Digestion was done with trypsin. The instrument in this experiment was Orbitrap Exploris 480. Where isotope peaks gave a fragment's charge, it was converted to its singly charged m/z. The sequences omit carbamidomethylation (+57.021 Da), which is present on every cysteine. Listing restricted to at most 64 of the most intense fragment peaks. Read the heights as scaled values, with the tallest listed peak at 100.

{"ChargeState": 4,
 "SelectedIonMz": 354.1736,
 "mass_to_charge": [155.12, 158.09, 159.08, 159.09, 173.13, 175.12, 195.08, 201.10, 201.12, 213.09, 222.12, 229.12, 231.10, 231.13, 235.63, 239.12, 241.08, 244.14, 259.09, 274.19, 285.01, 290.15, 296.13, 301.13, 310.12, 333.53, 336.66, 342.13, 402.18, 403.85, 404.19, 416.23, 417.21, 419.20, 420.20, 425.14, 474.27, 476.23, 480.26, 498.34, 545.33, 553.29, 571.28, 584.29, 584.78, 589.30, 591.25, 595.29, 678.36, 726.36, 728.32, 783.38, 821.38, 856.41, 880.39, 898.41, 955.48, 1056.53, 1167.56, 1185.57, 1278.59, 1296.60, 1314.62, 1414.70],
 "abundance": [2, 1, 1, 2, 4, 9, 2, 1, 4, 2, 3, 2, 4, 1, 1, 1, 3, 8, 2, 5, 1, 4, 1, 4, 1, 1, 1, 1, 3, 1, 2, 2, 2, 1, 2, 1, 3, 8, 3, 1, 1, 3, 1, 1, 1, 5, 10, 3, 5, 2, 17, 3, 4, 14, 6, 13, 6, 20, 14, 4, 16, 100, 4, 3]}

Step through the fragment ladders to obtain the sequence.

The precursor at m/z 354.1736, charge 4+, has a neutral mass of 1412.665 Da.

y ladder as read from the C-terminus, with water plus a proton (19.018) as the base:
y1 175.12: +156.10 = R
y2 290.15: +115.03 = D
y3 476.23: +186.08 = W
y4 591.25: +115.02 = D
y5 728.32: +137.07 = H
y6 856.41: +128.09 = K
y7 955.48: +99.07 = V
y8 1056.53: +101.05 = T
y9 1185.57: +129.04 = E
y10 1314.62: +129.05 = E
End of the y ladder to MH+: 99.05 = V

It matches VEETVKHDWDR, which is 1412.668 Da by calculation.

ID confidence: 99%
Fragment assignments:
y1-NH3: 158.09
imm W: 159.09
y1: 175.12
a2: 201.12
internal-ET-H2O: 213.09
b2: 229.12
internal-ET: 231.10
internal-EE-H2O: 241.08
internal-EE: 259.09
y2: 290.15
y4²⁺: 296.13
y6-NH3²⁺: 420.20
y3: 476.23
internal-VKHD: 480.26
y4: 591.25
y5: 728.32
y6: 856.41
y7: 955.48
y8: 1056.53
y9-H2O: 1167.56
y9: 1185.57
y10-H2O: 1296.60
y10: 1314.62